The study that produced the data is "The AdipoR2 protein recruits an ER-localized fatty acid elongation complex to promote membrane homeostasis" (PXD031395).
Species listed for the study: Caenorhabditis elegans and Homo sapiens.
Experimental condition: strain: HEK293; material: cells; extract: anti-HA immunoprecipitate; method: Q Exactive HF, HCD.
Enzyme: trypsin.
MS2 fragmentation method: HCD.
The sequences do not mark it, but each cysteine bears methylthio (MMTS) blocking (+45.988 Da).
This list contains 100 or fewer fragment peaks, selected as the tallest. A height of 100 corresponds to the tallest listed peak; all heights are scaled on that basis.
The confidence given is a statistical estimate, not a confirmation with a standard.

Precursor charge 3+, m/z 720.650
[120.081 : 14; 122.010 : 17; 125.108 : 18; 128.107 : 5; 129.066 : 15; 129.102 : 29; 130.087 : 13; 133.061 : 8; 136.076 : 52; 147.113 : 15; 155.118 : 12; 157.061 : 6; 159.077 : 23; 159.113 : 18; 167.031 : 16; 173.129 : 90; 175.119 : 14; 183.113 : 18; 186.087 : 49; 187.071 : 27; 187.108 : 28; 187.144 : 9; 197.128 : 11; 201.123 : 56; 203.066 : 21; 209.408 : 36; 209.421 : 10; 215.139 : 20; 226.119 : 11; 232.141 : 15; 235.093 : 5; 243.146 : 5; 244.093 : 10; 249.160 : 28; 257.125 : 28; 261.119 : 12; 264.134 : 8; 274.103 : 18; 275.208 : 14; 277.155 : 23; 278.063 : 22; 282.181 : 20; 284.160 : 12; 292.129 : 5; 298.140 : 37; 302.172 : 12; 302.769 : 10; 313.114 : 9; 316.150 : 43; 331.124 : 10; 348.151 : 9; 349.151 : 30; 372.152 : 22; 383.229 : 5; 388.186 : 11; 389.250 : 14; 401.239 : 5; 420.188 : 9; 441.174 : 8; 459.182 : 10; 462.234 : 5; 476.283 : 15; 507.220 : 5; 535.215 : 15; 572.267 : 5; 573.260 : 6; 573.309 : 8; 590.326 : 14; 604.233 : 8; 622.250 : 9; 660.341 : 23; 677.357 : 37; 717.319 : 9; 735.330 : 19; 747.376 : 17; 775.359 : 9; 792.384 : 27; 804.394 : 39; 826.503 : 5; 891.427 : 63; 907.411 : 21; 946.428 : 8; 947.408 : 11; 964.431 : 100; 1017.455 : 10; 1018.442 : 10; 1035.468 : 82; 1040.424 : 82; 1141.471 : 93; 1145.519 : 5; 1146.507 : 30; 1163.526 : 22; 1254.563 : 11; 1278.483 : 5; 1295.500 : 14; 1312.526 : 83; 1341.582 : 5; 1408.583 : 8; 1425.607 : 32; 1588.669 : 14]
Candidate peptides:
1. LSDAGQYLCQAGDDSNSNKK	secure
PTMs: only the fixed ones
Calculated monoisotopic mass: 2158.9259 Da
Explained intensity: 63%
Bonds covered: 16 of 19
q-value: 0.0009
Protein: Polymeric immunoglobulin receptor (PIGR, P01833)
Annotated peaks:
129.066	int(AG)
129.102	y1-H2O
130.087	y1-NH3
136.076	imm(Y)
147.113	y1
159.077	int(DA-CO)
173.129	a2
183.113	b2-H2O
186.087	int(GQ)
187.071	int(DA)
201.123	b2
203.066	int(SD)
243.146	int(NK)
244.093	int(DAG)
249.160	int(YL-CO)
257.125	int(AGQ)
264.134	int(QY-CO)
274.103	int(SDA)
275.208	y2
277.155	int(YL)
278.063	int(CQ)
292.129	int(QY)
298.140	b3-H2O
316.150	b3
331.124	int(SDAG)
349.151	int(GQY)
372.152	int(DAGQ)
388.186	y7-NH3 2+
389.250	y3
420.188	int(AGQY)
462.234	int(GQYL)
476.283	y4
572.267	b6
573.260	y11-H2O 2+
590.326	y5
677.357	y6
717.319	b7-H2O
735.330	b7
775.359	y7-NH3
792.384	y7
907.411	y8
946.428	y9-H2O
947.408	y9-NH3
964.431	y9
1017.455	y10-H2O
1018.442	y10-NH3
1035.468	y10
1145.519	y11-H2O
1146.507	y11-NH3
1163.526	y11
1295.500	y12-NH3
1312.526	y12
1408.583	y13-NH3
1425.607	y13
1588.669	y14